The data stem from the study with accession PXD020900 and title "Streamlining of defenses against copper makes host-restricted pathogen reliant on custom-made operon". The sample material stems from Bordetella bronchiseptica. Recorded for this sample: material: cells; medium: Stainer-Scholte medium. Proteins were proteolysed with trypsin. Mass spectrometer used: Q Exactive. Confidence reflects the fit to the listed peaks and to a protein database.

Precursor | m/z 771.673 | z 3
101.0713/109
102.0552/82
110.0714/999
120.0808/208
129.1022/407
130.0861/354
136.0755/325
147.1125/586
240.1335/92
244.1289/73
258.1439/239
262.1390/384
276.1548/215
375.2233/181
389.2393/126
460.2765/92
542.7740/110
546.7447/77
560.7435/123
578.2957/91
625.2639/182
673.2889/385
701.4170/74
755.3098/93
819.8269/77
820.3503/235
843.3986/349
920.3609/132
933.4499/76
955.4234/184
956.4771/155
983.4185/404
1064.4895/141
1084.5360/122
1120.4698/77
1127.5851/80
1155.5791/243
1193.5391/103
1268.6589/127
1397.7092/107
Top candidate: TREGNDFYHEMEESNVLDK
Confidence: very high
PTMs: none; Chemical formula: C97H145N27O37S; Share of listed intensity explained: 71%; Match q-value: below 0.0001
What each peak is:
102.0552: E immonium
110.0714: H immonium
120.0808: F immonium
129.1022: y1-H2O+
130.0861: y1-NH3+
136.0755: Y immonium
147.1125: y1+
244.1289: y2-H2O+
262.1390: y2+
375.2233: y3+
560.7435: b9++
625.2639: b10++
673.2889: b6+
755.3098: b12++
819.8269: b13++
820.3503: b7+
920.3609: b15++
933.4499: y8+
955.4234: a8+
983.4185: b8+
1064.4895: y9+
1120.4698: b9+
1193.5391: y10+
Probable second peptide in the scan: RPFTPEDLQAIEK (2+), giving y2+ 276.1548, y3+ 389.2393, y4+ 460.2765, y6+ 701.4170, b7+ 843.3986, b8+ 956.4771, b9+ 1084.5360, b10+ 1155.5791, b11+ 1268.6589, b12+ 1397.7092